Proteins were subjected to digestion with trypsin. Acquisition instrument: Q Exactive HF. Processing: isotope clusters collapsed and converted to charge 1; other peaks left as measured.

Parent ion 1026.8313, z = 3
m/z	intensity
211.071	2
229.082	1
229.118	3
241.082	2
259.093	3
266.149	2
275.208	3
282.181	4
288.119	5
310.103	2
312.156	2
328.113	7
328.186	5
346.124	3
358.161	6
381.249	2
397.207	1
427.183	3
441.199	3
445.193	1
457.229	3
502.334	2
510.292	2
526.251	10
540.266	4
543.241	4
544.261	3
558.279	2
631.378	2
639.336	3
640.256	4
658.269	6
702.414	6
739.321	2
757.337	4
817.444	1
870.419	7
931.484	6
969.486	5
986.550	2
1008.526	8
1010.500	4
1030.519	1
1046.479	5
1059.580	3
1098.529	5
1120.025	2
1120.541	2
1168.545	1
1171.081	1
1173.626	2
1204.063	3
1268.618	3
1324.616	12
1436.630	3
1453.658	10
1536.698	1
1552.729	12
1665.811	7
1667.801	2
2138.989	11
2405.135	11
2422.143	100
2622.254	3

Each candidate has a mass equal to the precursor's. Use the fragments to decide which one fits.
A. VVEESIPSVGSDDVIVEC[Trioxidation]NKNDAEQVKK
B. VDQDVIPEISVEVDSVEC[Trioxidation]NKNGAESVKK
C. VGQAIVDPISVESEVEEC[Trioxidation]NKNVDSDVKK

A: VVEESIPSVGSDDVIVEC[Trioxidation]NKNDAEQVKK. For the b and y ions, the match counts are 18 for A, 1 for B and 1 for C.

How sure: 90%
Assignments: 229.118 [int(VE)], 241.082 [int(EE-H2O)], 259.093 [int(EE)], 275.208 [y2], 328.113 [int(EES-H2O)], 328.186 [b3], 346.124 [int(EES)], 358.161 [int(VEE)], 445.193 [int(VEES)], 457.229 [b4], 502.334 [y4], 526.251 [b5-H2O], 543.241 [int(PSVGSD)], 544.261 [b5], 631.378 [y5], 639.336 [b6-H2O], 702.414 [y6], 817.444 [y7], 931.484 [y8], 1059.580 [y9], 1173.626 [y10], 1324.616 [y11], 1436.630 [y12-NH3], 1453.658 [y12], 1552.729 [y13], 1665.811 [y14], 2138.989 [y19], 2422.143 [y22], 2622.254 [y24]